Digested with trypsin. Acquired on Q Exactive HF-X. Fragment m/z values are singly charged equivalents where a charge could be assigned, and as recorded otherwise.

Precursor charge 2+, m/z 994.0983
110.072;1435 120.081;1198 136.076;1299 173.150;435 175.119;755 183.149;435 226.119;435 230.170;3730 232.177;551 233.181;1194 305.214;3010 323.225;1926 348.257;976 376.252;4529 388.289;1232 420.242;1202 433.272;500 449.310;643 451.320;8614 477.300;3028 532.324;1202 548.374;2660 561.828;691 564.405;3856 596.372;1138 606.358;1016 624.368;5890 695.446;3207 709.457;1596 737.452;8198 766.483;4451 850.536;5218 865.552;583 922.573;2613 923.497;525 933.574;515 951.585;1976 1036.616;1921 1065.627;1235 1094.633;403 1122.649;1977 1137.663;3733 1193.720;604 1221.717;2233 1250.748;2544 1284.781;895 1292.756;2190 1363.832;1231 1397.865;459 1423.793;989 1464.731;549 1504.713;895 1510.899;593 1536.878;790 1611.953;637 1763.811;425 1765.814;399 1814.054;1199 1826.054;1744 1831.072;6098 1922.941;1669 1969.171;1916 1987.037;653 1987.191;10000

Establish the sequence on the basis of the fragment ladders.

The precursor sits at m/z 994.0983 with charge 2+, so the neutral mass is 1986.182 Da.

Start at 19.018 (water plus a proton) and follow the y series from the C-terminus:
y1 451.320: +432.302 = K(+304.21)
y2 564.405: +113.085 = L/I
y3 695.446: +131.041 = M
y4 766.483: +71.037 = A
y5 865.552: +99.069 = V
y6 922.573: +57.021 = G
y7 1036.616: +114.043 = N
y8 1137.663: +101.047 = T
y9 1250.748: +113.085 = L/I
y10 1363.832: +113.084 = L/I
y11 1510.899: +147.067 = F
y12 1611.953: +101.054 = T
MH+ minus the last y ion: 375.24 = A with the terminal +304.21

From a start of one proton (1.007), the b ions read from the N-terminal end:
b1 376.252: +375.245 = A with the terminal +304.21
b2 477.300: +101.048 = T
b3 624.368: +147.068 = F
b4 737.452: +113.084 = L/I
b5 850.536: +113.084 = L/I
b6 951.585: +101.049 = T
b7 1065.627: +114.042 = N
b8 1122.649: +57.022 = G
b9 1221.717: +99.068 = V
b10 1292.756: +71.039 = A
b11 1423.793: +131.037 = M
b12 1536.878: +113.085 = L/I
Last b ion to whole peptide (MH+, less water): 432.30 = K(+304.21)

The peptide in the match is (+304.21)-ATFIITNGVAMLK(+304.21), at 1986.183 Da by calculation. Note that the steps do not separate L from I.

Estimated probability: 99%
Peaks accounted for:
120.081,imm(F)
305.214,tag ion
348.257,a1
376.252,b1
449.310,a2
451.320,y1
477.300,b2
564.405,y2
596.372,a3
606.358,b3-H2O
624.368,b3
695.446,y3
709.457,a4
737.452,b4
766.483,y4
850.536,b5
865.552,y5
922.573,y6
933.574,b6-H2O
951.585,b6
1036.616,y7
1065.627,b7
1122.649,b8
1137.663,y8
1193.720,a9
1221.717,b9
1250.748,y9
1292.756,b10
1363.832,y10
1423.793,b11
1510.899,y11
1536.878,b12
1611.953,y12
1987.191,p